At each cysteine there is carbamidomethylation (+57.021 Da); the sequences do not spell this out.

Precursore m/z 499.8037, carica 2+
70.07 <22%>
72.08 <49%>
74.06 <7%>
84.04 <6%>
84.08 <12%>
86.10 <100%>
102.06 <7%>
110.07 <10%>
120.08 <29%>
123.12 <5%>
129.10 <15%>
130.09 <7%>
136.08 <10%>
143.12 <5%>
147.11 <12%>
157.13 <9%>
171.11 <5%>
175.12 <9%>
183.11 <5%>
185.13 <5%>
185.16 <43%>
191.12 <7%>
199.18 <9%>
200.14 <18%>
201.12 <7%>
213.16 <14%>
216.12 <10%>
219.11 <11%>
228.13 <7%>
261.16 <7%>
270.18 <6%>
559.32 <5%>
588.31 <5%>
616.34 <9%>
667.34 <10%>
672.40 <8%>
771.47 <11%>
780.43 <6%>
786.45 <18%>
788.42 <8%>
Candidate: VLGLGNLANK
Match probability: 0.99
Runners-up: none in contention
Formula: C44H79N13O13 | Calculated monoisotopic mass: 997.5920 Da | Share of listed intensity explained: 63% | Cleavages seen: 6 of 9 | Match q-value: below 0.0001 | Protein match: Secretogranin-2b (scg2b, A0JMK6) | Location: 413-422 | Order taken from the database: V1-L2, N6-A8
Peaks accounted for: 72.08 V immonium, 84.08 K-NH3 immonium, 86.10 L/I immonium, 129.10 y1-H2O, 130.09 y1-NH3, 143.12 internal-LG-CO, 147.11 y1, 157.13 internal-LA-CO, 171.11 internal-LG, 185.13 internal-LA, 185.16 a2, 200.14 internal-NL-CO, 213.16 b2, 228.13 internal-NL, 261.16 y2, 270.18 b3, 559.32 y5, 616.34 y6, 786.45 y8

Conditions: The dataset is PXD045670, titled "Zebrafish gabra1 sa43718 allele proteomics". The sample originates from Danio rerio. Experimental condition: material: whole brain homogenate. Digestion enzyme: trypsin. Data were collected on Q Exactive.